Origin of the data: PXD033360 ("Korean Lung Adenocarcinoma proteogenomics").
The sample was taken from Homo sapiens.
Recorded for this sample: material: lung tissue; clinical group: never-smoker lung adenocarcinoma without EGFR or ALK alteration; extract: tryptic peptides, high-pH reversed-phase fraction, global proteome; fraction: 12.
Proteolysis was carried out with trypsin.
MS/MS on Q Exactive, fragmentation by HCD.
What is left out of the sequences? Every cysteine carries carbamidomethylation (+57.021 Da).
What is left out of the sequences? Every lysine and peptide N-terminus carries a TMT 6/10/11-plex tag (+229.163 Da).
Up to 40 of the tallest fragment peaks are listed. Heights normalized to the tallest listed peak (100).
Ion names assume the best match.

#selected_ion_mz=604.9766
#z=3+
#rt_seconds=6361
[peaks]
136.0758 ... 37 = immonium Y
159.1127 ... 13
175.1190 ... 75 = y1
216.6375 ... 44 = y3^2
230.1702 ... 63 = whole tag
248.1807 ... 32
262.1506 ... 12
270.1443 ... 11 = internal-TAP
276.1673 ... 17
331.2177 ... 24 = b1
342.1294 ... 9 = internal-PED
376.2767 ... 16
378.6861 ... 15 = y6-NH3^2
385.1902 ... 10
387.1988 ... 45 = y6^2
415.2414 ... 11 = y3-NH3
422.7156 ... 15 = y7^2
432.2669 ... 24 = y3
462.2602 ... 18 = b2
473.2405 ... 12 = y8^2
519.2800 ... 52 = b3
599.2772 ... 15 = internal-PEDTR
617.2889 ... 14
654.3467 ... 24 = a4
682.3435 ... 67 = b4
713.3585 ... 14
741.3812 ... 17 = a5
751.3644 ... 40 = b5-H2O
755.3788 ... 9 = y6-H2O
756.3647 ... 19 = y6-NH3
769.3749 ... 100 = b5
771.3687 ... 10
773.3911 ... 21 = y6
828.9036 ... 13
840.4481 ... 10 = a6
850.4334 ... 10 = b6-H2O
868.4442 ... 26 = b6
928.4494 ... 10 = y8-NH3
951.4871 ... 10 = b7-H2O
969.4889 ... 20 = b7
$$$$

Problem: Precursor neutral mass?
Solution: Computed: 1811.908 Da. Method: (m/z − 1.00728) × 3.

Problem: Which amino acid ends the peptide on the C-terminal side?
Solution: The residue is arginine (R).

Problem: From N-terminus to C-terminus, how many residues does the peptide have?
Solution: Peptide length = 14 residues.

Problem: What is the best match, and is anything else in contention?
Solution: {"TMGYSVTAPEDTRR": "near certain, 98%"}

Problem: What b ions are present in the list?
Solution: b1, b2, b3, b4, b5, b6 and b7.

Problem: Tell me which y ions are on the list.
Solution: y1, y3, y6, y7 and y8.